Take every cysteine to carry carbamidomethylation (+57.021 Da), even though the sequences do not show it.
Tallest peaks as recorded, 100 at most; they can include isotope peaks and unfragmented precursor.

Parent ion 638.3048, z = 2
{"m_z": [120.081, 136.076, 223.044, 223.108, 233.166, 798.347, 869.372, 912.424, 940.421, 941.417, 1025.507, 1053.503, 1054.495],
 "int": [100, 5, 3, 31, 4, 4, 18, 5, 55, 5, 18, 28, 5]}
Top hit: YRYDEAAALFG
ID confidence: 90%
PTMs: none
Formula: C59H82N14O18
Monoisotopic mass: 1274.5932 Da
Cleavages seen: 4 of 10
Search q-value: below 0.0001
Protein: 6-phosphofructokinase (NMQ05_10515, A0ACD4B289)
Protein positions: 332-342
Measured neutral mass: 1274.595 Da
Order taken from the database: Y1-A6, F10-G11
Ions assigned: 120.08 [Imm-F], 136.08 [Imm-Y], 223.11 [y_2], 798.35 [b_6], 869.37 [b_7], 912.42 [a_8], 940.42 [b_8], 941.42 [b_8 13C], 1025.51 [a_9], 1053.50 [b_9]

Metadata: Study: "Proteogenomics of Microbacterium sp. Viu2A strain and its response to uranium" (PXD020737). Species: Microbacterium sp. Recorded for this sample: strain: Viu2A. Enzymatic digestion was performed using trypsin. Spectra were acquired on Q Exactive HF.